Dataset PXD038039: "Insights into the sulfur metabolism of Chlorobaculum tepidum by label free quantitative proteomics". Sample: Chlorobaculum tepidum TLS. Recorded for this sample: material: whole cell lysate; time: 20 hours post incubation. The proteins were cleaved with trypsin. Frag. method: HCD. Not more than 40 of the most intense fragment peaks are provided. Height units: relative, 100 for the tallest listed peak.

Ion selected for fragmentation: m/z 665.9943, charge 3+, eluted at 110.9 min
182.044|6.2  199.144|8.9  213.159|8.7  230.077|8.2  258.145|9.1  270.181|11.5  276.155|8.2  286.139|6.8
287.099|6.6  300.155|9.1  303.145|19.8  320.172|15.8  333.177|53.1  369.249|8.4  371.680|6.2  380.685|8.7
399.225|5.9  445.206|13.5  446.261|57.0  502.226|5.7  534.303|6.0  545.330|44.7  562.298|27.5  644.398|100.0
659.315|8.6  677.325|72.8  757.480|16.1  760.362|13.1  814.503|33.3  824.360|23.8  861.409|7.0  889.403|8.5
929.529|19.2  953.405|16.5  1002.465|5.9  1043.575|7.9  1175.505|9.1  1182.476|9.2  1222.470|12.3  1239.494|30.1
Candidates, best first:
#1 YRLEDM(+15.99)ENDGIVVLGEK, near certain
Molecular formula: C85H138N22O31S; Precursor mass error: -0.4 ppm; Protein: Coproporphyrinogen-III oxidase (hemN, Q8KFF5); Location: 404-420; Taxon: Chlorobaculum tepidum; Residues the ladder does not order: Y1-R2, L3-E4, E16-K17
Annotated peaks:
182.044|6.2 [?]  199.144|8.9 [int VV]  213.159|8.7 [int IV]  230.077|8.2 [int ND]  258.145|9.1 [y2-H2O]  270.181|11.5 [int GIV]  276.155|8.2 [y2]  286.139|6.8 [int DGI]
287.099|6.6 [int NDG]  300.155|9.1 [int LGE]  303.145|19.8 [b2-NH3]  320.172|15.8 [b2]  333.177|53.1 [y3]  369.249|8.4 [int GIVV]  371.680|6.2 [?]  380.685|8.7 [?]
399.225|5.9 [int VLGE]  445.206|13.5 [?]  446.261|57.0 [y4]  502.226|5.7 [?]  534.303|6.0 [a4]  545.330|44.7 [y5]  562.298|27.5 [b4]  644.398|100.0 [y6]
659.315|8.6 [b5-H2O]  677.325|72.8 [b5]  757.480|16.1 [y7]  760.362|13.1 [b6-CH4SO]  814.503|33.3 [y8]  824.360|23.8 [b6]  861.409|7.0 [?]  889.403|8.5 [b7-CH4SO]
929.529|19.2 [y9]  953.405|16.5 [b7]  1002.465|5.9 [?]  1043.575|7.9 [y10]  1175.505|9.1 [?]  1182.476|9.2 [b9]  1222.470|12.3 [b10-NH3]  1239.494|30.1 [b10]